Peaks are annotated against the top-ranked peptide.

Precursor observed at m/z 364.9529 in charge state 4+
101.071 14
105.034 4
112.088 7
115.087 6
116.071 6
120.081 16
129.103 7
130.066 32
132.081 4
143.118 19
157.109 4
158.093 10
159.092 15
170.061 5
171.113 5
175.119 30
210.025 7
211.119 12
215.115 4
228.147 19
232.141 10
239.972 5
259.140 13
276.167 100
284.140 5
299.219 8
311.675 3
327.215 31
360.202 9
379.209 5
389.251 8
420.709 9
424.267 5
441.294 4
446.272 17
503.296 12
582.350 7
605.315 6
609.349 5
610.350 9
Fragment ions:
175.119 y1
232.141 y2
379.209 y3
311.675 y5^2+
360.202 y6^2+
228.147 b2
327.215 b3
424.267 b4
610.350 b5
157.109 y1-H2O
158.093 y1-NH3
215.115 y2-NH3
605.315 y5-NH3
211.119 b2-NH3
299.219 a3
582.350 a5
101.071 immonium Q
112.088 immonium R-NH3
120.081 immonium F
159.092 immonium W
Matches:
1. ARVPWQPSRFGR [0.99]
Molecular formula: C66H101N23O15; Theoretical neutral mass: 1455.7847 Da; Precursor mass error: -1.5 ppm; Matched intensity: 45%; Backbone bonds with an ion: 9 of 11; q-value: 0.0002

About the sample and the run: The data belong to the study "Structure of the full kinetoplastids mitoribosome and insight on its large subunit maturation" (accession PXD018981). The study's record names Leishmania tarentolae and Trypanosoma cruzi cruzi. Digestion enzyme: trypsin. Note that the instrument was Q Exactive.